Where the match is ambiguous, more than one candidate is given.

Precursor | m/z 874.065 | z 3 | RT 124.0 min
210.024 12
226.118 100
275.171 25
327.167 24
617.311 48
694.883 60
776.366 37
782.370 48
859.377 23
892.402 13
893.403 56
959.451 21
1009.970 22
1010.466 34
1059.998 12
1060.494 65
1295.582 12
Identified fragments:
y10-H2O: 1060.49
b17^2: 893.40
y19^2: 1010.47
y2: 275.17
PQT internal: 327.17
y8: 892.40
Candidate: (-17.03)-QYPQTTTTVEGHTDSVGPDAYNQK
Chance of being right: 60%

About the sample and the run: Taxonomy: Pseudomonas putida KT2440. Sample conditions: strain: PaW85 (KT2440 isogenic); material: whole cells; genotype: truA deletion; medium: M9 glucose + casamino acids; time: mid-log phase. The proteins had been digested by trypsin. Tandem mass spectra were obtained on LTQ Orbitrap XL.